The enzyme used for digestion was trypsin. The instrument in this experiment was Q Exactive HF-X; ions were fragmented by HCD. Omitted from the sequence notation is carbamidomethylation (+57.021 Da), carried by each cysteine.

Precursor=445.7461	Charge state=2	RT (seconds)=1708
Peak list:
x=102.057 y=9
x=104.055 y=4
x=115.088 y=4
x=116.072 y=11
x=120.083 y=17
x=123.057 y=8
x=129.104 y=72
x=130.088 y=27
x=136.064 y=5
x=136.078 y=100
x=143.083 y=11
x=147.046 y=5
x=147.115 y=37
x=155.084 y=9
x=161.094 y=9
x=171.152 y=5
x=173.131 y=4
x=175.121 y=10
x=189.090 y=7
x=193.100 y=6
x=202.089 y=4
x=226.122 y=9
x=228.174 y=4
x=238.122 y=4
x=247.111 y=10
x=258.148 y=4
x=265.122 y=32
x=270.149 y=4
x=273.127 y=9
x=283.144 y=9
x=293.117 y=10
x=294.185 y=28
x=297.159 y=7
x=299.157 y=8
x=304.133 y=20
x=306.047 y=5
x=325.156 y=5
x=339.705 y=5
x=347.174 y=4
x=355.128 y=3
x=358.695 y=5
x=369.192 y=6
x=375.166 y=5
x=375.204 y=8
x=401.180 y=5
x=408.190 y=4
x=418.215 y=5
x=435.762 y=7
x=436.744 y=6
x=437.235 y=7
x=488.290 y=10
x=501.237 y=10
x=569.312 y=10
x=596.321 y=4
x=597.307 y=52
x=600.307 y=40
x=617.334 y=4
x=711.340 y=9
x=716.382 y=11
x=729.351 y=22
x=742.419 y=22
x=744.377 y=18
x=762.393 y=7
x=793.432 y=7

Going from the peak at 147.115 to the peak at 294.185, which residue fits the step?
Spacing 147.070 -> phenylalanine (F), residue mass 147.068.

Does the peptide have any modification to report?
No, none.

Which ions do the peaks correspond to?
147.115	y1
294.185	y2
339.705	y5^2+
793.432	y6
369.192	b3
597.307	b5
299.157	b5^2+
744.377	b6
129.104	y1-H2O
130.088	y1-NH3
226.122	b4-NH3^2+
569.312	a5
716.382	a6
436.744	p-H2O^2+
437.235	p-NH3^2+
102.057	E immonium
120.083	F immonium

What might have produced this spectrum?
- PDRVEFK - probable

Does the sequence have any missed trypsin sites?
1, namely after R3.